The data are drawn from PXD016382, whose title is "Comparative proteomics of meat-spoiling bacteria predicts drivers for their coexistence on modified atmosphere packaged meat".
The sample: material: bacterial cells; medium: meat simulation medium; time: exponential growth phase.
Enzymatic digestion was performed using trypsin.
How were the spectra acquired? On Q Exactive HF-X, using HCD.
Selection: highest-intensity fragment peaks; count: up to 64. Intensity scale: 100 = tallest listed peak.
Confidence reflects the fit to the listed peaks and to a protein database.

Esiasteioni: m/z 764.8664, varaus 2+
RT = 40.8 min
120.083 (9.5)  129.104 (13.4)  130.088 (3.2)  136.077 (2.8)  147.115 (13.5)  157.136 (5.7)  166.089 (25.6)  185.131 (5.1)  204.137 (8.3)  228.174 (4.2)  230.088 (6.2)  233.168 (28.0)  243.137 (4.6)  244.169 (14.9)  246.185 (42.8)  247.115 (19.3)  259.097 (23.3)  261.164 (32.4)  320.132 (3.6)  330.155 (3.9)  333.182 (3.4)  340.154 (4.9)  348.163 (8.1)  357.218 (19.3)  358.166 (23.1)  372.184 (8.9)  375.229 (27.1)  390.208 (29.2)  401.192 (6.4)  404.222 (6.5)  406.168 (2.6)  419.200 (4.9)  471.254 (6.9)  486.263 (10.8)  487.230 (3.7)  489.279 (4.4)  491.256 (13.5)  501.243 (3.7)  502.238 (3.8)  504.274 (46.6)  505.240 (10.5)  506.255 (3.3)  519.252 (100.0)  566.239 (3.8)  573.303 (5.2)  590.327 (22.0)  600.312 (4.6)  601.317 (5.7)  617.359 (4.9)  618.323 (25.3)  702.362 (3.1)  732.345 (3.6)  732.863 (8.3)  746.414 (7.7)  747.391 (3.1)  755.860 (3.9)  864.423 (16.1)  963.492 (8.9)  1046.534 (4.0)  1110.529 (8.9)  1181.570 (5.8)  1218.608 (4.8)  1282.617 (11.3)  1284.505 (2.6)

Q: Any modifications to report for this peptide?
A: Yes. To be listed: oxidation on M2 and oxidation on M5.

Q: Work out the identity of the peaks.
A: y1 +K at 147.12 | y2 +G at 204.14 | y3 +E at 333.18 | y4 +A at 404.22 | y5 +D at 519.25 | y8 +TPF at 864.42 | y9 +V at 963.49 | y10 +M[Oxidation] at 1110.53 | y11 +A at 1181.57 | y12 +T at 1282.62 | b2 +VM[Oxidation] at 247.12 | b3 +T at 348.16 | b4 +A at 419.20 | b5 +M[Oxidation] at 566.24 | y1-H2O at 129.10 | y1-NH3 at 130.09 | y5-H2O at 501.24 | y10-CH4SO at 1046.53 | b3-H2O at 330.16 | b4-H2O at 401.19 | b5-CH4SO at 502.24 | b7-CH4SO at 702.36 | parent-CH4SO++ at 732.86 | parent-H2O++ at 755.86 | imm(F) at 120.08

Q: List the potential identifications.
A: VM[Oxidation]TAM[Oxidation]VTPFDAEGK, probability 99%

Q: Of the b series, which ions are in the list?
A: b2, b3, b4 and b5.

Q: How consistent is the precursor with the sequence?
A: With a calculated m/z of 764.8547, the error comes to +15.3 ppm.

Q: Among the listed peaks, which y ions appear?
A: y1, y2, y3, y4, y5, y8, y9, y10, y11 and y12.